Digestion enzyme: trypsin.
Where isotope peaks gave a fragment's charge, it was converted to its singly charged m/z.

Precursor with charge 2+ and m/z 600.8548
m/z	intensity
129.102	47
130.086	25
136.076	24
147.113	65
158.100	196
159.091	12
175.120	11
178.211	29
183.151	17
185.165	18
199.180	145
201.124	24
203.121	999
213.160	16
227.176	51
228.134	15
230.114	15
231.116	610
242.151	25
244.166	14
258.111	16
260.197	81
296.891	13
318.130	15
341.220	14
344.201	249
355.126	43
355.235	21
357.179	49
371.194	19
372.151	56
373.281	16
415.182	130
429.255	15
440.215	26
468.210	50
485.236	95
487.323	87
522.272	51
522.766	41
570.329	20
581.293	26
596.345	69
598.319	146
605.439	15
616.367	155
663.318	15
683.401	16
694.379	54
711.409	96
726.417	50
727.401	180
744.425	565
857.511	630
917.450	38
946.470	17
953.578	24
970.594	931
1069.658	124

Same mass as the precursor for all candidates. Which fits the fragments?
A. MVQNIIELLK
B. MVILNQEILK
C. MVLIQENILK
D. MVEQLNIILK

It is C, MVLIQENILK. How many b and y ions does each candidate match? 6 for A, 10 for B, 12 for C and 6 for D.

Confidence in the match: 99%
Ion assignments: 129.10 is y1-H2O; 130.09 is y1-NH3; 147.11 is y1; 185.17 is int. VL-CO; 199.18 is int. LI-CO; 203.12 is a2; 213.16 is int. VL; 227.18 is int. LI; 228.13 is int. NI; 231.12 is b2; 242.15 is int. IQ; 260.20 is y2; 341.22 is int. NIL; 344.20 is b3; 355.24 is int. LIQ; 357.18 is int. ENI; 371.19 is int. IQE; 372.15 is int. QEN; 373.28 is y3; 429.26 is y7(2+); 485.24 is int. IQEN; 487.32 is y4; 616.37 is y5; 726.42 is y6-H2O; 727.40 is y6-NH3; 744.43 is y6; 857.51 is y7; 970.59 is y8; 1069.66 is y9